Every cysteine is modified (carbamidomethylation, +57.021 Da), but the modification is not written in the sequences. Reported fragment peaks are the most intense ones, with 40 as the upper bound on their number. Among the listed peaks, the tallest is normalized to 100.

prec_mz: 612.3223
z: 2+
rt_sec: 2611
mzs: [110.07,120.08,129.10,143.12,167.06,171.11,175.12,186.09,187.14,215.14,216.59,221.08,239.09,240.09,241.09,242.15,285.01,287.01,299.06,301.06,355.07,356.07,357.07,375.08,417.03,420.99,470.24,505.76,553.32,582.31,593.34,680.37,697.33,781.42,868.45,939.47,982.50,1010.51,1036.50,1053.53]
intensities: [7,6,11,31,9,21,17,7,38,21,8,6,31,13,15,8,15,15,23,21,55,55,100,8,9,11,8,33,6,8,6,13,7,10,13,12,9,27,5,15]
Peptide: AVANSTSASFIR
Estimated probability: 0.99
Next best: none
Mods: none | Chemical formula: C52H86N16O18 | Share of listed intensity explained: 21% | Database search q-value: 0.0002 | Measured neutral mass: 1222.630 Da | Order not fixed by the main ion series: A1-V2, A8-I11
Fragment annotation: y1 175.12; y5 593.34; y6 680.37; y7 781.42; y8 868.45; y9 982.50; y10 1053.53; b2 171.11; b3 242.15; y10-NH3 1036.50; a2 143.12; immonium F 120.08

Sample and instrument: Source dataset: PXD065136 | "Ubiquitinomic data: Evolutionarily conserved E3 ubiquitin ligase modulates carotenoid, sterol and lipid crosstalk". In terms of species, the sample is from Phaffia rhodozyma. Peptides were generated by digestion with trypsin. The mass spectrometer used was Q Exactive HF-X, with HCD as the fragmentation method.